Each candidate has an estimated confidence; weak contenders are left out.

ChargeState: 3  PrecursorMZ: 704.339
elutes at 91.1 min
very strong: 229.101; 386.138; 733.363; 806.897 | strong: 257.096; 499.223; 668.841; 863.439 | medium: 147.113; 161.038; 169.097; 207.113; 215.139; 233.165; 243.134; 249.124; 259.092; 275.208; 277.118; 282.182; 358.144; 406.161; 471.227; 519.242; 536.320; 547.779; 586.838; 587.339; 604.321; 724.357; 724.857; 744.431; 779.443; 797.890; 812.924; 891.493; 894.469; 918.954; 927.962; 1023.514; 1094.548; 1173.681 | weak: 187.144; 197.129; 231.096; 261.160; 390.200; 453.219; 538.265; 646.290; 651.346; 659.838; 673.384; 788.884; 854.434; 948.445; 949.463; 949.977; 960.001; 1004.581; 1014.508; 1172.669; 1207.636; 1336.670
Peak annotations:
y13^2 806.897
b3 386.138
a2 229.101
y12^2 733.363
y14^2 863.439
b2 257.096
y11^2 668.841
b4 499.223
y9 1094.548
y15^2 927.962
y10^2 604.321
internal-FEE 406.161
y12-H2O^2+i 724.857
y12-H2O^2 724.357
internal-FE 277.118
internal-IE-CO 215.139
y9^2 547.779
y1 147.113
internal-EE 259.092
y8 1023.514
y13-H2O^2 797.890
y15-H2O^2 918.954
internal-IE 243.134
a3 358.144
y7 894.469
internal-ELFE 519.242
y2 275.208
internal-LF-CO 233.165
y6 779.443
y4 536.320
a4 471.227
internal-FE-CO 249.124
internal-LF 261.160
y11-H2O^2 659.838
y10 1207.636
y5 651.346
internal-EE-CO 231.096
b5 646.290
y14-H2O^2 854.434
internal-ELF 390.200
y11 1336.670
Peptide call: C(pyrocam)IELFEEIAEDKDNFKK
Probability: 75%
Could also be: -
Measured neutral mass: 2109.995 Da

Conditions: Species in the dataset: Caenorhabditis briggsae and Pristionchus pacificus. Gravid adult lysate immunoprecipitation; short SDS-PAGE run, in-gel trypsin digestion, StageTip desalting; nano-LC C18 94 min gradient on Q Exactive Plus, top 10 data-dependent acquisition, label-free quantification with MaxQuant. The sample: material: whole animals (gravid adults); genotype: wild type; treatment: IgG control (rabbit IgG); time: adult; extract: immunoprecipitation. Cleaved with trypsin. MS2 spectra: HCD, acquired on Q Exactive Plus.